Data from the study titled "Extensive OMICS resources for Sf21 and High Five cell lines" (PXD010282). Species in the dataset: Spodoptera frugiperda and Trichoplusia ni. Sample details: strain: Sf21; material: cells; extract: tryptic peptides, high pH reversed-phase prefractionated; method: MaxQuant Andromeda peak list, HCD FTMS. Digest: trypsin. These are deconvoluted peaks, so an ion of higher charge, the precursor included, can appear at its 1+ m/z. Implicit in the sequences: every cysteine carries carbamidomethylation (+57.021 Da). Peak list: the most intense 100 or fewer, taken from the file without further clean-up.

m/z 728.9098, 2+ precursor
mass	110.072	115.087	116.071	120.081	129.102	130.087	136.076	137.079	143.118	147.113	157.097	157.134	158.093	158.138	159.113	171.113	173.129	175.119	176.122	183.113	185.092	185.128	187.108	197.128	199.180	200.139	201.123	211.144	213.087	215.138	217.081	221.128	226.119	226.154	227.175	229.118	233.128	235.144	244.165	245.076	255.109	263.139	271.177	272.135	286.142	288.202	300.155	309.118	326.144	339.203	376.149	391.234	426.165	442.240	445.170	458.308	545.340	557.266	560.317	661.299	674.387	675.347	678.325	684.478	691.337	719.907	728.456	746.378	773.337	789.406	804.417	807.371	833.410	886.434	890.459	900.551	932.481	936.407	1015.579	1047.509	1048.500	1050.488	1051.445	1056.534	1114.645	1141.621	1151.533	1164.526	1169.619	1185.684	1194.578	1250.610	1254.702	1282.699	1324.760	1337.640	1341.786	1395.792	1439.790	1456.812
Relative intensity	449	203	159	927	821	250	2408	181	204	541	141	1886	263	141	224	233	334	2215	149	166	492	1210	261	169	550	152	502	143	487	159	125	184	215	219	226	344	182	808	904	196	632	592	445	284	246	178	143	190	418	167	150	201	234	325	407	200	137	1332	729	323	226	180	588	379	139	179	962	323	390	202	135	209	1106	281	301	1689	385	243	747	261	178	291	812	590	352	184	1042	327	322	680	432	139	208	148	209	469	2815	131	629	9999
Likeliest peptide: DRAVDSEILGILR
Assignment confidence: almost certain
Chemical formula: C62H109N19O21
Calculated monoisotopic mass: 1455.8045 Da
Precursor error: +0.3 ppm
Explained intensity: 46%
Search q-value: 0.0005
Protein: NADH dehydrogenase [ubiquinone] 1 beta subcomplex subunit 10 (LOC118263952, A0A2H1WLI3)
Residues the ladder does not order: S6-E7
Identified fragments: 175.119 is y1 +R | 288.202 is y2 +L | 458.308 is y4 +GI | 684.478 is y6 +IL | 900.551 is y8 +SE | 1015.579 is y9 +D | 1114.645 is y10 +V | 1185.684 is y11 +A | 1341.786 is y12 +R | 272.135 is b2 +DR | 442.240 is b4 +AV | 557.266 is b5 +D | 773.337 is b7 +SE | 886.434 is b8 +I | 1056.534 is b10 +LG | 1169.619 is b11 +I | 1282.699 is b12 +L | 158.093 is y1-NH3 | 271.177 is y2-NH3 | 1324.760 is y12-NH3 | 255.109 is b2-NH3 | 326.144 is b3-NH3 | 1141.621 is a11 | 1254.702 is a12 | 719.907 is precursor-H2O^2 | 1456.812 is precursor | 286.142 is int. AVD | 176.122 is y1+i